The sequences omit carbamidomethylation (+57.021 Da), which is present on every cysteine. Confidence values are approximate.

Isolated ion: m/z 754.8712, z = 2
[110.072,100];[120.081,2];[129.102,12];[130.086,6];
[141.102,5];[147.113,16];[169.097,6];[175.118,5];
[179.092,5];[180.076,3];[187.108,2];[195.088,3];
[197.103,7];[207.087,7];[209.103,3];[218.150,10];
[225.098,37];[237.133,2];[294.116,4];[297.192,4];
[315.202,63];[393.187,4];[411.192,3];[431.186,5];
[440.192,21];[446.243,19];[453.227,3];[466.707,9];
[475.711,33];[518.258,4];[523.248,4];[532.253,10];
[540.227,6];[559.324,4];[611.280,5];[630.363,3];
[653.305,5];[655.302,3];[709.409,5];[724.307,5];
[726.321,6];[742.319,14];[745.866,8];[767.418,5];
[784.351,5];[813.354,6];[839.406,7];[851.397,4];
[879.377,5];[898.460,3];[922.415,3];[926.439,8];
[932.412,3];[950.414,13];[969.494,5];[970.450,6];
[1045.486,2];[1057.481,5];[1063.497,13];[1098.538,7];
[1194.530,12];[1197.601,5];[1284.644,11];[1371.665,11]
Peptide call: HSSVEAMHAIMPAK (prob. 0.99)
PTMs: none
Elemental formula: C64H105N19O19S2
Precursor error: +0.2 ppm
Cleavages seen: 13 of 13
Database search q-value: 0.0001
Protein match: Vitellogenin domain-containing protein (DPMN_192633, A0A9D4BFA6)
Measured neutral mass: 1507.728 Da
Ions assigned:
[110.072,100] <immonium H>;[120.081,2] <unknown>;[129.102,12] <y1-H2O+>;[130.086,6] <y1-NH3+>;
[141.102,5] <int(PA-CO)>;[147.113,16] <y1+>;[169.097,6] <int(PA)>;[175.118,5] <unknown>;
[179.092,5] <unknown>;[180.076,3] <unknown>;[187.108,2] <int(SV)>;[195.088,3] <unknown>;
[197.103,7] <a2+>;[207.087,7] <b2-H2O+>;[209.103,3] <int(HA)>;[218.150,10] <y2+>;
[225.098,37] <b2+>;[237.133,2] <unknown>;[294.116,4] <b3-H2O+>;[297.192,4] <y3-H2O+>;
[315.202,63] <y3+>;[393.187,4] <b4-H2O+>;[411.192,3] <b4+>;[431.186,5] <b8-H2O++>;
[440.192,21] <b8++>;[446.243,19] <y4+>;[453.227,3] <int(MHAI)>;[466.707,9] <b9-H2O++>;
[475.711,33] <b9++>;[518.258,4] <unknown>;[523.248,4] <b10-H2O++>;[532.253,10] <b10++>;
[540.227,6] <unknown>;[559.324,4] <y5+>;[611.280,5] <b6+>;[630.363,3] <y6+>;
[653.305,5] <unknown>;[655.302,3] <unknown>;[709.409,5] <unknown>;[724.307,5] <b7-H2O+>;
[726.321,6] <unknown>;[742.319,14] <b7+>;[745.866,8] <precursor-H2O++>;[767.418,5] <y7+>;
[784.351,5] <unknown>;[813.354,6] <unknown>;[839.406,7] <unknown>;[851.397,4] <unknown>;
[879.377,5] <b8+>;[898.460,3] <y8+>;[922.415,3] <a9+>;[926.439,8] <unknown>;
[932.412,3] <b9-H2O+>;[950.414,13] <b9+>;[969.494,5] <y9+>;[970.450,6] <unknown>;
[1045.486,2] <b10-H2O+>;[1057.481,5] <unknown>;[1063.497,13] <b10+>;[1098.538,7] <y10+>;
[1194.530,12] <b11+>;[1197.601,5] <y11+>;[1284.644,11] <y12+>;[1371.665,11] <y13+>

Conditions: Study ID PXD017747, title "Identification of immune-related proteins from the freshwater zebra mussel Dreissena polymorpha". The sample material stems from Dreissena polymorpha. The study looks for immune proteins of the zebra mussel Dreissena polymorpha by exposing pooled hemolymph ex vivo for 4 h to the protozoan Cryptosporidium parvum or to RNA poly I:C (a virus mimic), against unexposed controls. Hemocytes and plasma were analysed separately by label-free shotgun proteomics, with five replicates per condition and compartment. The enzyme used for digestion was trypsin. Instrument for these spectra: Q Exactive HF.